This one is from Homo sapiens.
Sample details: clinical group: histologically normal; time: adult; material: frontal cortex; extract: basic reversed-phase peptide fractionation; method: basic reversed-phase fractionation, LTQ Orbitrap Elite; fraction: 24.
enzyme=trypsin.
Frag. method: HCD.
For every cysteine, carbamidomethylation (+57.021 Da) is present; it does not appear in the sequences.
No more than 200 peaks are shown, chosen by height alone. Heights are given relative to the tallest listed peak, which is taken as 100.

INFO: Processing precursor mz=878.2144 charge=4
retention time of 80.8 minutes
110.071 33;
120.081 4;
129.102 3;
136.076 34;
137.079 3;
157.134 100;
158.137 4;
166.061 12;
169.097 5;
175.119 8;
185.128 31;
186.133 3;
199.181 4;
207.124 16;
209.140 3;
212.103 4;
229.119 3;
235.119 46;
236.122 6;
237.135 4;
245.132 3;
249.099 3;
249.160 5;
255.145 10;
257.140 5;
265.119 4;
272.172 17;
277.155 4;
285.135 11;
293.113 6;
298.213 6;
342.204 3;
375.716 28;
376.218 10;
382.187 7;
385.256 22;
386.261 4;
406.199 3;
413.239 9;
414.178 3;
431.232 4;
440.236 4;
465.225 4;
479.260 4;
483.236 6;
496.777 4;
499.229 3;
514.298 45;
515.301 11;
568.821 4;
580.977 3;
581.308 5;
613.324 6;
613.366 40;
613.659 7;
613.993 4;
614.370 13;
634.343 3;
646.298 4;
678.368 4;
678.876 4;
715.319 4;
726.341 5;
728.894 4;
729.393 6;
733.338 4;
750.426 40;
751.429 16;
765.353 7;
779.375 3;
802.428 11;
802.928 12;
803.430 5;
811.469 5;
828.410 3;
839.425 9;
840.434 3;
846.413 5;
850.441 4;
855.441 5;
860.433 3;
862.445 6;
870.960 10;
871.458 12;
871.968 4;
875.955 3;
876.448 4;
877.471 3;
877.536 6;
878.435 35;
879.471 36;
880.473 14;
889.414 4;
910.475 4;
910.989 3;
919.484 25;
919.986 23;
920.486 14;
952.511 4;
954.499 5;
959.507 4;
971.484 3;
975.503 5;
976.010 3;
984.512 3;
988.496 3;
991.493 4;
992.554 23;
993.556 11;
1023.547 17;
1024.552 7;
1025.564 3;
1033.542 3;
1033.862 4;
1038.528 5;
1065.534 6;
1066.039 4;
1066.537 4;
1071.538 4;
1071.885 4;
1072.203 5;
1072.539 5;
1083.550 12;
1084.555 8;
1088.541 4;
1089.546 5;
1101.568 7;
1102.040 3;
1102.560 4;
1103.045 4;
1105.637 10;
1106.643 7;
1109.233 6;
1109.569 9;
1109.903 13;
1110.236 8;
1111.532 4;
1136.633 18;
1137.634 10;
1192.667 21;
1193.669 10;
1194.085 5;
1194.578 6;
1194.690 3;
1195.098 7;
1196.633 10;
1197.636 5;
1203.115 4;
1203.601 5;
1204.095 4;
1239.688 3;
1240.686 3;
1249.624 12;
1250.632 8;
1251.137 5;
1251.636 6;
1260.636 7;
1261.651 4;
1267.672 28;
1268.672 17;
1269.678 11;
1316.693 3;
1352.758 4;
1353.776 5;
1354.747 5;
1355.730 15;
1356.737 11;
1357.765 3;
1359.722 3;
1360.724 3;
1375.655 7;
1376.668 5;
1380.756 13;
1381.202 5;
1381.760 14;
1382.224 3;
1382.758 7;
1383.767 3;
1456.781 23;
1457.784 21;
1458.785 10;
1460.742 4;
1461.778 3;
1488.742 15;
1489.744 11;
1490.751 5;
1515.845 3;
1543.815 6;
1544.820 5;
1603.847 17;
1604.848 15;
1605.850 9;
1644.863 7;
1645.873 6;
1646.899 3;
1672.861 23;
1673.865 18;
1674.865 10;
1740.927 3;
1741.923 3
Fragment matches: 175.119 y(1) +R, 272.172 y(2) +P, 385.256 y(3) +L, 514.298 y(4) +E, 613.366 y(5) +V, 750.426 y(6) +H, 375.716 y(6) 2+, 440.236 y(7) 2+ +E, 992.554 y(8) +L, 496.777 y(8) 2+, 1105.637 y(9) +L, 1192.667 y(10) +S, 1355.730 y(11) +Y, 678.368 y(11) 2+, 1456.781 y(12) +T, 728.894 y(12) 2+, 1603.847 y(13) +F, 802.428 y(13) 2+, 870.960 y(14) 2+ +H, 580.977 y(14) 3+, 919.484 y(15) 2+ +P, 613.324 y(15) 3+, 1065.534 y(17) 2+ +YE, 1071.538 y(26) 3+, 1109.233 y(27) 3+ +L, 185.128 b(2) +AI, 298.213 b(3) +L, 413.239 b(4) +D, 811.469 b(7) +IER, 1023.547 b(9) +PD, 1136.633 b(10) +L, 568.821 b(10) 2+, 1267.672 b(11) +M, 634.343 b(11) 2+, 1380.756 b(12) +I, 1543.815 b(13) +Y, 1672.861 b(14) +E, 255.145 y(2)-NH3, 862.445 y(7)-NH3, 431.232 y(7)-H2O 2+, 910.475 y(15)-H2O 2+, 876.448 b(15)-H2O 2+, 1194.085 b(20)-H2O 2+, 157.134 a(2), 1352.758 a(12), 1644.863 a(14), 207.124 int PH-CO, 209.140 int HV-CO, 229.119 int LD, 235.119 int PH, 237.135 int HV, 245.132 int LM, 249.160 int IY-CO, 257.140 int HF-CO, 265.119 int TY, 277.155 int IY, 285.135 int HF, 293.113 int YE, 342.204 int ILD, 382.187 int PHF, 406.199 int IYE, 479.260 int LEHV, 483.236 int PHFT, 646.298 int PHFTY, 110.071 imm(H), 120.081 imm(F), 136.076 imm(Y), 137.079 imm(Y) isotope, 158.137 a(2) isotope, 186.133 b(2) isotope, 236.122 int PH isotope, 376.218 y(6) 2+ isotope, 386.261 y(3) isotope, 515.301 y(4) isotope, 581.308 y(14) 3+ isotope, 613.659 y(15) 3+ isotope, 613.993 y(15) 3+ 2nd isotope, 614.370 y(5) isotope, 678.876 y(11) 2+ isotope, 729.393 y(12) 2+ isotope, 751.429 y(6) isotope, 802.928 y(13) 2+ isotope, 803.430 y(13) 2+ 2nd isotope, 871.458 y(14) 2+ isotope, 919.986 y(15) 2+ isotope, 920.486 y(15) 2+ 2nd isotope, 993.556 y(8) isotope, 1024.552 b(9) isotope, 1025.564 b(9) 2nd isotope, 1066.039 y(17) 2+ isotope, 1066.537 y(17) 2+ 2nd isotope, 1106.643 y(9) isotope, 1109.569 y(27) 3+ isotope, 1109.903 y(27) 3+ 2nd isotope, 1110.236 y(27) 3+ 3rd isotope, 1137.634 b(10) isotope, 1193.669 y(10) isotope, 1194.578 b(20)-H2O 2+ isotope, 1268.672 b(11) isotope, 1269.678 b(11) 2nd isotope, 1356.737 y(11) isotope, 1381.760 b(12) isotope, 1382.758 b(12) 2nd isotope, 1383.767 b(12) 3rd isotope, 1457.784 y(12) isotope, 1458.785 y(12) 2nd isotope, 1544.820 b(13) isotope, 1604.848 y(13) isotope, 1605.850 y(13) 2nd isotope, 1645.873 a(14) isotope, 1673.865 b(14) isotope, 1674.865 b(14) 2nd isotope
Call: AILDIERPDLMIYEPHFTYSLLEHVELPR - 99%
Modified residues: none; Molecular formula: C162H249N39O46S; Calculated monoisotopic mass: 3508.8065 Da; Mass error: +6.3 ppm; Explained intensity: 73%; Bond coverage: 24 of 28; Protein match: Dematin (DMTN, Q08495)